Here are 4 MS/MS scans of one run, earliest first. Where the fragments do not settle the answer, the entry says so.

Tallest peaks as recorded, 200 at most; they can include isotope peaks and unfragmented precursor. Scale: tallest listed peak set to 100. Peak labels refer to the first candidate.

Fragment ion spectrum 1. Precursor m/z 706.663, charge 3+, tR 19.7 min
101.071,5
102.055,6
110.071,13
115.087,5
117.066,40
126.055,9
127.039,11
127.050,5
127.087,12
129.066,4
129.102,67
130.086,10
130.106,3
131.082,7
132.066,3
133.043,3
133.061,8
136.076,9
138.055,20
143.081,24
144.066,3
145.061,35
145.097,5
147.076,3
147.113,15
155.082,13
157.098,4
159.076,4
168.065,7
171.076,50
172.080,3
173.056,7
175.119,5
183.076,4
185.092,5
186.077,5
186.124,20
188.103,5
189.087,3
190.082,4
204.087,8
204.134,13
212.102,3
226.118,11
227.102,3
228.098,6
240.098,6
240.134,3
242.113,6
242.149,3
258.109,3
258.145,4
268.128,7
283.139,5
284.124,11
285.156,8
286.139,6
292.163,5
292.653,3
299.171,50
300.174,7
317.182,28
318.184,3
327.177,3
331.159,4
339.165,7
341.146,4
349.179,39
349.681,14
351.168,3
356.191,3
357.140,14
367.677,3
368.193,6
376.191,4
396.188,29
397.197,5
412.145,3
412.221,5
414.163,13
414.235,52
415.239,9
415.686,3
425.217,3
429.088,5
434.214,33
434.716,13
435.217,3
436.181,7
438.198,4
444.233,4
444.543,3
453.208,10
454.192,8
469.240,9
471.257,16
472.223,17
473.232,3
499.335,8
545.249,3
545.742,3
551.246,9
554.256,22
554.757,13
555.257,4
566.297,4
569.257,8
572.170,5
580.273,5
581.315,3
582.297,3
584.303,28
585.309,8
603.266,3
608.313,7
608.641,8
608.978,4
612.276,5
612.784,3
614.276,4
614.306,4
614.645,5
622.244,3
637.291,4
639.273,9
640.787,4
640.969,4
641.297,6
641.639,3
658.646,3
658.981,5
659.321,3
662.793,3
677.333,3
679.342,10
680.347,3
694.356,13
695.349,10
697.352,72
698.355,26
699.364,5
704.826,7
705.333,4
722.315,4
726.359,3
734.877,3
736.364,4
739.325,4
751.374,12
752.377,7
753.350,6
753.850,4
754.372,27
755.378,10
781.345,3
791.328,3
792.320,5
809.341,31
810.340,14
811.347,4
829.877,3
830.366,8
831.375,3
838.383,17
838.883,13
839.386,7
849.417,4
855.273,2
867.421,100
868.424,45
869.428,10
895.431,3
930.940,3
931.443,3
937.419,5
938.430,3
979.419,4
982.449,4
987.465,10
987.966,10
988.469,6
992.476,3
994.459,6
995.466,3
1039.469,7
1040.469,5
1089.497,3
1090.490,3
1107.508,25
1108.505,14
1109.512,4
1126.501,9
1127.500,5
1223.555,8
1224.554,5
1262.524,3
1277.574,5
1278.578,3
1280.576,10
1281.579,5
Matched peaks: 867.421 y9, 697.352 y7, 129.102 y1-H2O, 414.235 y4, 171.076 int P(ox)G, 299.171 y3-H2O, 868.424 y9 isotope, 117.066 a2, 349.179 y7++, 145.061 b2, 434.214 y9++, 396.188 int P(ox)GPQ, 584.303 y6, 317.182 y3, 754.372 y8, 698.355 y7 isotope, 143.081 int P(ox)G-CO, 186.124 y2-H2O, 838.383 y18++, 471.257 y5, 147.113 y1, 349.681 y7++ isotope, 357.140 int PSGD, 155.082 int GP, 204.134 y2, 434.716 y9++ isotope, 838.883 y18++ isotope, 127.087 int GP-CO, 284.124 int P(ox)GP(ox), 226.118 int PQ, 755.378 y8 isotope, 453.208 int P(ox)GPQG, 987.465 y21++, 869.428 y9 2nd isotope, 130.086 y1-NH3, 987.966 y21++ isotope, 1280.576 y14, 415.239 y4 isotope, 469.240 int P(ox)GKP(ox)G, 1126.501 y12, 551.246 int P(ox)GP(ox)P(ox)GP, 454.192 int P(ox)GP(ox)P(ox)G, 585.309 y6 isotope, 1223.555 y13, 300.174 y3-H2O isotope, 1039.469 y11, 839.386 y18++ 2nd isotope, 173.056 int GD, 704.826 y15++, 268.128 int P(ox)GP, 242.113 int GPS, 240.098 b3-H2O, 753.350 y16++, 988.469 y21++ 2nd isotope, 1281.579 y14 isotope, 1127.500 y12 isotope, 699.364 y7 2nd isotope, 185.092 int PS, 101.071 imm. Q, 1040.469 y11 isotope, 412.221 int P(ox)GKP(ox), 127.050 b2-H2O, 658.981 y21+++ isotope, 1224.554 y13 isotope, 283.139 int GPQ, 612.276 y13++, 982.449 y10, 753.850 y16++ isotope, 438.198 int P(ox)GPP(ox)G, 341.146 int GP(ox)P(ox)G, 705.333 y15++ isotope, 157.098 int PS-CO, 566.297 int P(ox)GKP(ox)GP, 640.787 y14++, 930.940 y20++, 130.106 y1-H2O isotope, 658.646 y21+++, 258.109 b3, 992.476 b11, 659.321 y21+++ 2nd isotope, 318.184 y3 isotope, 425.217 b5-H2O, 356.191 int GKP(ox)G, 931.443 y20++ isotope, 895.431 b10, 227.102 int P(ox)P(ox), 172.080 int P(ox)G isotope, 292.653 y6++, 435.217 y9++ 2nd isotope, 242.149 int KP(ox)
Peptide: GSP(ox)GKP(ox)GPQGPSGDP(ox)GP(ox)P(ox)GPP(ox)GK
ID confidence: 60%
Alternative assignments: other, 40%

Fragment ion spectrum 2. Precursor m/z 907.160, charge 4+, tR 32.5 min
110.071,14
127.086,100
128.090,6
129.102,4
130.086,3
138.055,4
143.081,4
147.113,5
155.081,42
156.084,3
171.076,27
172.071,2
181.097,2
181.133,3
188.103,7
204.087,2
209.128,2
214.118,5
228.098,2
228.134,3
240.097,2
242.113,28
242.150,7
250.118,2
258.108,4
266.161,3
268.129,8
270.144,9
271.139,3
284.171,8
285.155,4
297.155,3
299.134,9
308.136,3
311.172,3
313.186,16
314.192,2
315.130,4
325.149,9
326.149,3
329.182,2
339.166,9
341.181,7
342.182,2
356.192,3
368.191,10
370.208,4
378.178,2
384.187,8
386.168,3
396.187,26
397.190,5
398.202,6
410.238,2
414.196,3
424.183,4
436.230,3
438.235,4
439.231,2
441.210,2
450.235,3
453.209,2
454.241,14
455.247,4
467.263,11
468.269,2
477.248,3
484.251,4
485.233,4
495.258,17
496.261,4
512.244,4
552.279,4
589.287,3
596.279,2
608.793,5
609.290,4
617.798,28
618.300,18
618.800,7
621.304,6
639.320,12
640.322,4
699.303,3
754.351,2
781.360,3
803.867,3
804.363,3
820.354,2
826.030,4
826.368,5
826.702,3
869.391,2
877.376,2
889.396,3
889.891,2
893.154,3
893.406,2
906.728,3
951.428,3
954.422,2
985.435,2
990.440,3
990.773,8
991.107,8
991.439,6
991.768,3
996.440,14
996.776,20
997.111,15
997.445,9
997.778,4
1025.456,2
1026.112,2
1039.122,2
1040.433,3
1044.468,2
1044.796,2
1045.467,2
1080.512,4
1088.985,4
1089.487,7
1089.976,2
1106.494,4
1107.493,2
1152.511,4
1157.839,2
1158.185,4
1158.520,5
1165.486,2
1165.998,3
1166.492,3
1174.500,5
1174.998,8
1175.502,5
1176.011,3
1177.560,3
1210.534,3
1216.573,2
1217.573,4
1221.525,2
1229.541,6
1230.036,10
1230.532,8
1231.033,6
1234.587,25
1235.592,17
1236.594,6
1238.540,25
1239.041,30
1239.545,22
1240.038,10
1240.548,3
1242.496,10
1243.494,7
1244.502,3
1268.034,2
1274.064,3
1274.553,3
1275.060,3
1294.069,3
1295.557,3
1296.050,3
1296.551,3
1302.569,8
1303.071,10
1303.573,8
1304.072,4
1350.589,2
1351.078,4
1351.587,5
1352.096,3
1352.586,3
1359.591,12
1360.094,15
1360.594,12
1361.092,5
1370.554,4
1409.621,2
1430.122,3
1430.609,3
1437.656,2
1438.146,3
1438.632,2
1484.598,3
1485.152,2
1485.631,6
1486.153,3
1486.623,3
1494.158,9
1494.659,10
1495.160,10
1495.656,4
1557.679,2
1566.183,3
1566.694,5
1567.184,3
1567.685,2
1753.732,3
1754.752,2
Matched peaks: 127.086 a2, 155.081 b2, 1239.041 y25++ isotope, 617.798 y12++, 242.113 int QP(ox), 171.076 int P(ox)G, 396.187 b5, 1234.587 y12, 1238.540 y25++, 1239.545 y25++ 2nd isotope, 996.776 b33+++ isotope, 618.300 y12++ isotope, 495.258 b6, 1235.592 y12 isotope, 1360.094 y28++ isotope, 997.111 b33+++ 2nd isotope, 454.241 y4, 110.071 imm. H, 996.440 b33+++, 1359.591 y28++, 1360.594 y28++ 2nd isotope, 467.263 a6, 1303.071 y27++ isotope, 1230.036 y25-NH3++, 1495.160 b33++ 2nd isotope, 1494.659 b33++ isotope, 1240.038 y25++ 3rd isotope, 368.191 a5, 270.144 int P(ox)GV, 997.445 b33+++ 3rd isotope, 339.166 int PP(ox)GA, 1494.158 b33++, 299.134 int GQP(ox), 325.149 b4, 1230.532 y25-NH3++ isotope, 1303.573 y27++ 2nd isotope, 1302.569 y27++, 268.129 b3, 284.171 y2, 384.187 int P(ox)GVN, 618.800 y12++ 2nd isotope, 341.181 int P(ox)GAV, 1089.487 y22++ isotope, 398.202 int P(ox)GAVG, 128.090 a2 isotope, 1236.594 y12 2nd isotope, 1231.033 y25-NH3++ 2nd isotope, 621.304 b8-H2O, 1485.631 b33-NH3++, 1229.541 y25-H2O++, 397.190 b5 isotope, 1361.092 y28++ 3rd isotope, 147.113 y1, 1566.694 y33++ isotope, 214.118 int VN, 608.793 y12-H2O++, 826.368 y25+++ isotope, 496.261 b6 isotope, 512.244 int P(ox)GVNGA, 1080.512 y10, 609.290 y12-H2O++ isotope, 285.155 int GAVG, 143.081 int P(ox)G-CO, 485.233 int P(ox)GAVGS, 1088.985 y22++, 129.102 y1-H2O, 1304.072 y27++ 3rd isotope, 826.030 y25+++, 258.108 int GSP(ox), 1217.573 y12-NH3, 1495.656 b33++ 3rd isotope, 438.235 int PP(ox)GAV, 552.279 b7, 315.130 int GSP(ox)G, 455.247 y4 isotope, 266.161 y2-H2O, 130.086 y1-NH3, 889.396 y18++, 589.287 y11++, 1566.183 y33++, 271.139 int GVN, 1274.064 y26++, 1294.069 y27-NH3++, 308.136 int P(ox)GH, 803.867 y16++, 1177.560 y11, 1567.184 y33++ 2nd isotope, 804.363 y16++ isotope, 1438.146 y30++ isotope, 156.084 b2 isotope, 826.702 y25+++ 2nd isotope, 297.155 a4, 477.248 b6-H2O, 228.134 int GAV, 436.230 y4-H2O, 1350.589 y28-H2O++, 1485.152 b33-H2O++, 596.279 int PP(ox)GRDG, 1044.796 y33+++ isotope, 250.118 b3-H2O, 468.269 a6 isotope, 1044.468 y33+++, 441.210 int P(ox)GVNG, 240.097 int GSP(ox)-H2O, 378.178 b5-H2O, 889.891 y18++ isotope, 1157.839 y37+++, 1437.656 y30++, 1557.679 y33-NH3++, 754.351 y7, 228.098 int NP(ox), 1025.456 y32+++, 1216.573 y12-H2O, 172.071 int NG, 1567.685 y33++ 3rd isotope, 342.182 int P(ox)GAV isotope
Peptide: GPP(ox)GAVGSP(ox)GVNGAP(ox)GEAGRDGNP(ox)GSDGPP(ox)GRDGQP(ox)GHK
ID confidence: 65%
Alternative assignments: GP(ox)PGAVGSP(ox)GVNGAP(ox)GEAGRDGNP(ox)GSDGPP(ox)GRDGQP(ox)GHK, 5%; other, 30%
These differ only in where the modification sits.

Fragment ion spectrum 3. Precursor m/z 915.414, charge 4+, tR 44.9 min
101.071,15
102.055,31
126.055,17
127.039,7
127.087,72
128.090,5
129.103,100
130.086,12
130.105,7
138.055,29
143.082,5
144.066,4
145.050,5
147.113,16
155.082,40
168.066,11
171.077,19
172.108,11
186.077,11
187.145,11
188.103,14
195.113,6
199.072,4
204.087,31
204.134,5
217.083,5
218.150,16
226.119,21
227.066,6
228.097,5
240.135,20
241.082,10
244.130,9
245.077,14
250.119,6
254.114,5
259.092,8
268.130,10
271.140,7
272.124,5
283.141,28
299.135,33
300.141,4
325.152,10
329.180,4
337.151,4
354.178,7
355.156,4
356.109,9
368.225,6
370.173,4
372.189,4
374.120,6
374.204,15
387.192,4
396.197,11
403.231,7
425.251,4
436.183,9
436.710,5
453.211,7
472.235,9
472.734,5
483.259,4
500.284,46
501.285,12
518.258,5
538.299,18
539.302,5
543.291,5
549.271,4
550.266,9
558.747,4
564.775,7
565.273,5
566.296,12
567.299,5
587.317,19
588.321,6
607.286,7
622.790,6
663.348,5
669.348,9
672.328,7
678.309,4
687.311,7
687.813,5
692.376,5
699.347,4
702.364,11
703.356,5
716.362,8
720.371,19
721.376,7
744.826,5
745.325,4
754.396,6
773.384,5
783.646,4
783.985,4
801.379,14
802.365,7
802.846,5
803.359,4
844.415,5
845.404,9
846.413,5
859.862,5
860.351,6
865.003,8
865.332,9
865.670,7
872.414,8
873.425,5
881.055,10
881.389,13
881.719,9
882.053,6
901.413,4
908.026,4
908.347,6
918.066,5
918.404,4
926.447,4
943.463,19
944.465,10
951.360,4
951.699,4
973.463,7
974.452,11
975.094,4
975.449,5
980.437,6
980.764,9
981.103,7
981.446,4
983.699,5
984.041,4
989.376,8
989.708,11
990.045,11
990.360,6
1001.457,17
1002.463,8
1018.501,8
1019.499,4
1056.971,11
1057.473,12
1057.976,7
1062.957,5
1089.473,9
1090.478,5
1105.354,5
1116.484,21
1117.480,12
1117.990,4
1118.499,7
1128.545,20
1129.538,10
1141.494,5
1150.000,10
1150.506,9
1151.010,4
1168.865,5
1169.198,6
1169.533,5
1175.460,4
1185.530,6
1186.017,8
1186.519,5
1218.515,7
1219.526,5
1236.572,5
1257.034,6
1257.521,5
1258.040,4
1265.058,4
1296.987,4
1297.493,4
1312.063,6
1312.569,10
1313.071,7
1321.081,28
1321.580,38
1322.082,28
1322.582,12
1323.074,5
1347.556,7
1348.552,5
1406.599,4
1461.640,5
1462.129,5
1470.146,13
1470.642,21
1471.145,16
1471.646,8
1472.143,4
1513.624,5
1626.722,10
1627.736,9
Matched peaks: 129.103 y1-H2O, 127.087 a2, 155.082 b2, 1321.580 y28++ isotope, 299.135 int P(ox)GQ, 102.055 imm. E, 283.141 int GPQ, 1322.082 y28++ 2nd isotope, 1321.081 y28++, 1470.642 y31++ isotope, 240.135 a3, 1128.545 y12, 943.463 y10, 720.371 b8, 1471.145 y31++ 2nd isotope, 147.113 y1, 374.204 y4, 101.071 imm. Q, 1470.146 y31++, 881.389 y28+++ isotope, 566.296 int P(ox)GPQGL, 130.086 y1-NH3, 1057.473 y22++ isotope, 1322.582 y28++ 3rd isotope, 702.364 b8-H2O, 1056.971 y22++, 268.130 b3, 944.465 y10 isotope, 325.152 b4, 1312.569 y28-H2O++ isotope, 881.055 y28+++, 1150.000 y24++, 550.266 b6, 980.764 y31+++ isotope, 472.235 y10++, 244.130 y3-NH3, 1150.506 y24++ isotope, 881.719 y28+++ 2nd isotope, 1018.501 b11, 1471.646 y31++ 3rd isotope, 564.775 y12++, 1313.071 y28-H2O++ 2nd isotope, 721.376 b8 isotope, 607.286 b7, 1057.976 y22++ 2nd isotope, 130.105 y1-H2O isotope, 981.103 y31+++ 2nd isotope, 453.211 int P(ox)GPQG, 1185.530 y25++, 1169.198 y37+++ isotope, 1312.063 y28-H2O++, 882.053 y28+++ 3rd isotope, 980.437 y31+++, 250.119 b3-H2O, 565.273 y12++ isotope, 518.258 y6, 567.299 int P(ox)GPQGL isotope, 128.090 a2 isotope, 1461.640 y31-NH3++, 1141.494 y24-NH3++, 228.097 int P(ox)GG, 272.124 int P(ox)GT, 1168.865 y37+++, 204.134 y2, 692.376 a8, 254.114 int P(ox)GT-H2O, 1169.533 y37+++ 2nd isotope, 472.734 y10++ isotope, 1019.499 b11 isotope, 1151.010 y24++ 2nd isotope, 300.141 int P(ox)GQ isotope, 981.446 y31+++ 3rd isotope
Peptide: GPP(ox)GPQGLP(ox)GQP(ox)GTAGEP(ox)GRDGNP(ox)GSDGQPGRDGSP(ox)GGK
ID confidence: 35%
Alternative assignments: other, 65%

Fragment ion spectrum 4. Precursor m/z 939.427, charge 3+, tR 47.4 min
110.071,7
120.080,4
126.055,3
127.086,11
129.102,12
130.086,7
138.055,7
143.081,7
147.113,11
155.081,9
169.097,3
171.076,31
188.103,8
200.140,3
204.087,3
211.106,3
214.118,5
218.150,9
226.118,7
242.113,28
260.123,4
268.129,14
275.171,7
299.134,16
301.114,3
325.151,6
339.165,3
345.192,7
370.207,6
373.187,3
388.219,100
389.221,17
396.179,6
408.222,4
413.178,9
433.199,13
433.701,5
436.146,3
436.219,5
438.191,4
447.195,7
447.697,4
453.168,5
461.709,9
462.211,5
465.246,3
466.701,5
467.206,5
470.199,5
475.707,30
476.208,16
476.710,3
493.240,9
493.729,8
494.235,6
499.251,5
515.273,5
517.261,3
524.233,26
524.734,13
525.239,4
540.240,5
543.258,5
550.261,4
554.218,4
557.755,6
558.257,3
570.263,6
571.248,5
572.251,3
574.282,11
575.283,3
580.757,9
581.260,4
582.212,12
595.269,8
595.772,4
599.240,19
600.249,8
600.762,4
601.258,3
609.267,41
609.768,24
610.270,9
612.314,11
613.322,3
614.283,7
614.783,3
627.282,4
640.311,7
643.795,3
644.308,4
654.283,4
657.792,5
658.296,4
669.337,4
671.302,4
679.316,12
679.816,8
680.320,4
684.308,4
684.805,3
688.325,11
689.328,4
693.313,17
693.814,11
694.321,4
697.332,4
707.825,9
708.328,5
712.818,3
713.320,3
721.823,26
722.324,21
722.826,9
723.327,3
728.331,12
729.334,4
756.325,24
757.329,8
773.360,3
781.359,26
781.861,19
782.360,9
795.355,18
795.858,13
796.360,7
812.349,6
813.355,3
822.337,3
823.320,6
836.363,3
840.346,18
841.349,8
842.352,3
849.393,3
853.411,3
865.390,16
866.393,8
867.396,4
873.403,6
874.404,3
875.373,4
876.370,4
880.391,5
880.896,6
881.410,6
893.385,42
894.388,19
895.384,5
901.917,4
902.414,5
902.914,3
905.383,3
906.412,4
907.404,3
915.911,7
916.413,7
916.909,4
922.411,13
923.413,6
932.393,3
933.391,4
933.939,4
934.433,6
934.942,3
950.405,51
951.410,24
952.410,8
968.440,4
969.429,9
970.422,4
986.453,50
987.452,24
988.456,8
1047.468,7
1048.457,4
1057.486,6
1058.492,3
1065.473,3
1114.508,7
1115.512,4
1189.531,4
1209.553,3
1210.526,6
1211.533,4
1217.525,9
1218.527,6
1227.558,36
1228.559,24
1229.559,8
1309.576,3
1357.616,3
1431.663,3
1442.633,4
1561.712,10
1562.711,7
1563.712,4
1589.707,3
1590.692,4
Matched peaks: 388.219 y4, 950.405 b10, 986.453 y10, 893.385 b9, 609.267 b13++, 1227.558 y13, 171.076 int GP(ox), 475.707 b10++, 242.113 int P(ox)GA, 721.823 b16++, 524.233 b11++, 951.410 b10 isotope, 609.768 b13++ isotope, 756.325 b8, 1228.559 y13 isotope, 987.452 y10 isotope, 722.324 b16++ isotope, 599.240 int P(ox)GQNGE, 894.388 b9 isotope, 795.355 b17++, 693.313 b15++, 389.221 y4 isotope, 299.134 int P(ox)GQ, 476.208 b10++ isotope, 865.390 a9, 268.129 int GPP(ox), 922.411 a10, 795.858 b17++ isotope, 524.734 b11++ isotope, 728.331 a8, 129.102 y1-H2O, 147.113 y1, 574.282 y6, 693.814 b15++ isotope, 688.325 y7, 127.086 int GP-CO, 1561.712 a17, 722.826 b16++ 2nd isotope, 580.757 b12++, 218.150 y2, 1217.525 b13, 155.081 int GP, 413.178 int P(ox)GQN, 969.429 y10-NH3, 610.270 b13++ 2nd isotope, 493.240 int PP(ox)GPAG, 493.729 y10++, 1229.559 y13 2nd isotope, 866.393 a9 isotope, 988.456 y10 2nd isotope, 757.329 b8 isotope, 952.410 b10 2nd isotope, 600.249 int P(ox)GQNGE isotope, 915.911 b20++, 1562.711 a17 isotope, 447.195 b9++, 110.071 imm. H, 1047.468 b11, 226.118 int GPA, 796.360 b17++ 2nd isotope, 275.171 y3, 143.081 int GP(ox)-CO, 614.283 y13++, 1114.508 y12, 916.413 b20++ isotope, 130.086 y1-NH3, 370.207 y4-H2O, 923.413 a10 isotope, 325.151 int GPP(ox)G, 557.755 y12++, 880.896 b19++ isotope, 1218.527 b13 isotope, 1057.486 y11, 570.263 b6, 494.235 y10++ isotope, 934.433 y20++ isotope, 1210.526 y13-NH3, 873.403 y9, 880.391 b19++, 540.240 int P(ox)GAP(ox)GQ, 466.701 b10-H2O++, 657.792 b14++, 470.199 int P(ox)GQNG, 543.258 int P(ox)GPAGF, 895.384 b9 2nd isotope, 436.219 int PP(ox)GPA, 499.251 y5-H2O, 467.206 b10-H2O++ isotope, 729.334 a8 isotope, 875.373 b9-H2O, 933.939 y20++, 916.909 b20++ 2nd isotope, 1563.712 a17 2nd isotope, 1189.531 a13, 694.321 b15++ 2nd isotope, 658.296 b14++ isotope, 525.239 b11++ 2nd isotope, 1442.633 b16, 581.260 b12++ isotope, 684.308 b15-H2O++, 120.080 imm. F, 1115.512 y12 isotope, 671.302 y7-NH3, 1211.533 y13-NH3 isotope, 968.440 y10-H2O, 438.191 b9-H2O++, 627.282 b7, 876.370 b9-H2O isotope, 447.697 b9++ isotope, 867.396 a9 2nd isotope, 689.328 y7 isotope, 713.320 b16-H2O++ isotope, 558.257 y12++ isotope, 1589.707 b17, 339.165 int P(ox)GPA, 517.261 y5, 614.783 y13++ isotope, 934.942 y20++ 2nd isotope, 211.106 int PP(ox), 476.710 b10++ 2nd isotope, 169.097 int PA, 1058.492 y11 isotope, 932.393 b10-H2O, 684.805 b15-H2O++ isotope, 712.818 b16-H2O++, 874.404 y9 isotope, 1209.553 y13-H2O, 200.140 y2-H2O, 575.283 y6 isotope, 723.327 b16++ 3rd isotope, 373.187 int PAGF, 301.114 int NGE, 907.404 b20-NH3++
Peptide: GGP(ox)GERGEHGPP(ox)GPAGFP(ox)GAP(ox)GQNGEP(ox)GAK
ID confidence: 65%
Alternative assignments: other, 35%

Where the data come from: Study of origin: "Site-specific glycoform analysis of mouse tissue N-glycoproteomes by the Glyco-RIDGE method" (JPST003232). The sample was sourced from Mus musculus. Tissue proteins digested, glycopeptides enriched and desialylated (sialidase), optionally fractionated on ODS; analysed on monolithic column nanoLC with LTQ Orbitrap Velos, data-dependent HCD. The sample: material: spleen. Protein cleavage by trypsin. Data acquired on LTQ Orbitrap Velos.